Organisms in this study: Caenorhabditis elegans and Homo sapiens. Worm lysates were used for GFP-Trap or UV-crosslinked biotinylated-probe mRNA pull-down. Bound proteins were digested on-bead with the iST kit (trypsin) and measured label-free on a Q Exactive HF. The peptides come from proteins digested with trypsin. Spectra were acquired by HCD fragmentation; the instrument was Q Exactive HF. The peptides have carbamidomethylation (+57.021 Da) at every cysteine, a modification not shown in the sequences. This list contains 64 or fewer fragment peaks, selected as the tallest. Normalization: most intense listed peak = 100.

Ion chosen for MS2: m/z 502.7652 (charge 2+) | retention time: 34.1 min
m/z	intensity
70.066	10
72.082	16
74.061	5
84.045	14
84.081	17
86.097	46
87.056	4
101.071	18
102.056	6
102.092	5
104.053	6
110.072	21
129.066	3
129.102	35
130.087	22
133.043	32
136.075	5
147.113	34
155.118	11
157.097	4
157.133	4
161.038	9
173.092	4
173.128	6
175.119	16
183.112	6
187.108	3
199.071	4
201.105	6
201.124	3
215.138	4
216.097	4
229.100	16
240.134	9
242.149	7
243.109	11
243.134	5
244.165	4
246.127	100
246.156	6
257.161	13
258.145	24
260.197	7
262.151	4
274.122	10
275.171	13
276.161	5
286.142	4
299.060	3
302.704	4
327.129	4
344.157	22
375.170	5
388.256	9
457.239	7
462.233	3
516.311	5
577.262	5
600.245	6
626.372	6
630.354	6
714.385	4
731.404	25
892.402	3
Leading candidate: CLTNQIQK - 0.99
PTMs: only the fixed ones | Elemental formula: C41H73N13O14S | Calculated mass: 1003.5121 Da | Error: +3.8 ppm | Cleavages seen: 6 of 7 | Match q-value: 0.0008 | Protein match: Small ribosomal subunit protein uS2 (rps-0, P46769) | Residues: 107-114 | Species: Caenorhabditis elegans
Peak identities: 147.113 is y1; 275.171 is y2; 388.256 is y3; 516.311 is y4; 630.354 is y5; 731.404 is y6; 274.122 is b2; 375.170 is b3; 129.102 is y1-H2O; 130.087 is y1-NH3; 257.161 is y2-H2O; 258.145 is y2-NH3; 714.385 is y6-NH3; 600.245 is b5-NH3; 133.043 is a1; 246.127 is a2; 215.138 is int(LT); 216.097 is int(TN); 242.149 is int(QI); 243.109 is int(NQ); 344.157 is int(TNQ); 457.239 is int(LTNQ); 74.061 is Imm-T; 84.045 is Imm-Q-NH3; 84.081 is Imm-K-NH3; 86.097 is Imm-L/I; 87.056 is Imm-N; 101.071 is Imm-Q